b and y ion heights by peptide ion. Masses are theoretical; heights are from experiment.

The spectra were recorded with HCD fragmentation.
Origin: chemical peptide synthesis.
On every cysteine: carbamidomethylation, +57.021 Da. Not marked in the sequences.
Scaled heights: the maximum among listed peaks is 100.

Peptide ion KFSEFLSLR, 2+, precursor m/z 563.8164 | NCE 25
175.119 7 y1
276.171 25 b2
288.203 2 y2
363.203 3 b3
375.235 9 y3
488.319 11 y4
492.245 5 b4
499.769 3 y8++
635.388 22 y5
639.314 3 b5
752.398 4 b6
764.430 12 y6
839.430 1 b7
851.462 94 y7
952.514 2 b8
998.531 100 y8

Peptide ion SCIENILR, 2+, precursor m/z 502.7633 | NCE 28
175.119 9 y1
248.070 67 b2
288.203 10 y2
361.154 7 b3
379.232 2 y6++
401.287 5 y3
459.247 12 y7++
490.197 2 b4
515.330 22 y4
644.373 72 y5
717.324 2 b6
757.457 100 y6
917.487 1 y7

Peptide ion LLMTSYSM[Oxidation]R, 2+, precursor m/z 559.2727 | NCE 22
175.119 2 y1
227.175 74 b2
358.216 10 b3
380.668 2 y6++
409.186 7 y3
446.189 43 y7++
459.264 7 b4
502.731 9 y8++
546.296 2 b5
572.250 14 y4
659.282 32 y5
760.329 60 y6
891.370 100 y7
1004.454 8 y8

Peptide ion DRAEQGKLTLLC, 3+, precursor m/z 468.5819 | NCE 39
179.048 100 y1
272.135 3 b2
292.133 6 y2
343.172 2 b3
393.199 2 b7++
449.741 9 b8++
472.215 10 b4
500.265 4 b9++
556.807 1 b10++
600.274 8 b5
657.295 13 b6
785.390 14 b7
898.474 6 b8